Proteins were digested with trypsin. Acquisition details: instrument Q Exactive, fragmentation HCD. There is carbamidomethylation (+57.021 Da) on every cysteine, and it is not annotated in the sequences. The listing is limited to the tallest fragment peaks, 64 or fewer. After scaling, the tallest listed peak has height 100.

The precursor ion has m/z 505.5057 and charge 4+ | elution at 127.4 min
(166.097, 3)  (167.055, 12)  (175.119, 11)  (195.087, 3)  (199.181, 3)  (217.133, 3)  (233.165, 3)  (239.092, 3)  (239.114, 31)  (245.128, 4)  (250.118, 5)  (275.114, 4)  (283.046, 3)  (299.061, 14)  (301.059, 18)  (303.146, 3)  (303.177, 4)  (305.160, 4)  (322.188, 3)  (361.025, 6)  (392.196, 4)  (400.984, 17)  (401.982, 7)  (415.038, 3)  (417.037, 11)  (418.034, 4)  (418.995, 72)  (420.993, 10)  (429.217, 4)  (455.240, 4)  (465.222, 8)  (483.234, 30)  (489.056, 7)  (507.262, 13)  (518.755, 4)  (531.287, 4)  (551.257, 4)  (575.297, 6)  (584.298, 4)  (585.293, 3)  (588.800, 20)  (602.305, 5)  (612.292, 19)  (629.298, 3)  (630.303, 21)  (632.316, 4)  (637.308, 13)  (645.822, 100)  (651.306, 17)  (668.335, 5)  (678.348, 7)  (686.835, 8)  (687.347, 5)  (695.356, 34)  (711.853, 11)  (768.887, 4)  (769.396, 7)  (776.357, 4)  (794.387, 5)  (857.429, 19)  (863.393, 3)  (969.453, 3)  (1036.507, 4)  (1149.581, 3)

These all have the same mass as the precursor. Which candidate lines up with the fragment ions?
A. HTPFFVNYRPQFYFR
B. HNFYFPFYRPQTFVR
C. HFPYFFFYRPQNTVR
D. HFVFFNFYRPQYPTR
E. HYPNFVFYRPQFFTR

The answer is A. Matched b and y ions stand at 12 for A, 1 for B, 1 for C, 2 for D and 1 for E.

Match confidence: confident
Assigned peaks: 175.119 y1, 217.133 int PF-CO, 239.114 b2, 245.128 int PF, 305.160 y2-NH3, 322.188 y2, 392.196 int PFF, 429.217 y6 2+, 455.240 a4, 465.222 b4-H2O, 483.234 b4, 588.800 y8 2+, 602.305 a5, 612.292 b5-H2O, 630.303 b5, 632.316 y4, 637.308 y9-NH3 2+, 645.822 y9 2+, 695.356 y10 2+, 768.887 y11 2+, 857.429 y6